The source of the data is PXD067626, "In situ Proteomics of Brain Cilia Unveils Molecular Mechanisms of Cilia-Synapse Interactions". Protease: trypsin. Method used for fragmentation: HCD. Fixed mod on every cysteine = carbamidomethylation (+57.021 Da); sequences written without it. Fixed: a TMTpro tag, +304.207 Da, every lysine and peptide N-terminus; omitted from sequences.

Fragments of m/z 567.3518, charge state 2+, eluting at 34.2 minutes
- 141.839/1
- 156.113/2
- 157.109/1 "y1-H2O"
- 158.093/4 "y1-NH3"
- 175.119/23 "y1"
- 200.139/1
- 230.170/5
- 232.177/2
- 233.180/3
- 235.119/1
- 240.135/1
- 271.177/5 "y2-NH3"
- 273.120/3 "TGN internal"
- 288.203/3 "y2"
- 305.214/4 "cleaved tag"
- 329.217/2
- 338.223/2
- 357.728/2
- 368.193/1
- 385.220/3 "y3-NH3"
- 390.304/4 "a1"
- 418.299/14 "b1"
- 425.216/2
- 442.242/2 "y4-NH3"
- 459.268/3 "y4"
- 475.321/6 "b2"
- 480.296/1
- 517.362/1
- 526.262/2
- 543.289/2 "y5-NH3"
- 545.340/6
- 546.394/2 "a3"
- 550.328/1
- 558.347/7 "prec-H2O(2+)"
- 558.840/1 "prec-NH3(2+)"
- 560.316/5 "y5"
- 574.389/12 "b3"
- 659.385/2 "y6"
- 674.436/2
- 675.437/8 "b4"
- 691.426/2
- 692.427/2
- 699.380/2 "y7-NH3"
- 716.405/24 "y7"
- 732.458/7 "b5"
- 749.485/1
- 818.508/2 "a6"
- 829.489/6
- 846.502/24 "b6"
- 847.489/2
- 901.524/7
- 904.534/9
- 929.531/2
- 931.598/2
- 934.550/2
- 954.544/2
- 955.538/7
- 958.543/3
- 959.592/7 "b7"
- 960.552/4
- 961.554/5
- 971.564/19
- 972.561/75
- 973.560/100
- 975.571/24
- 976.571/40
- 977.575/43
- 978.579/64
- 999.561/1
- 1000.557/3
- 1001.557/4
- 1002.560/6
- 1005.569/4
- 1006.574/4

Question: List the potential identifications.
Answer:
  LGVTGNIR, probability 0.99

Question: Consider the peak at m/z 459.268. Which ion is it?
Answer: The peak at m/z 459.268 is y4: the last 4 residues (GNIR), charge 1+.

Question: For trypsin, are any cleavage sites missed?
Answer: No, none.

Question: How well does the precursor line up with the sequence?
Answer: Error +0.1 ppm vs. calculated m/z 567.3517.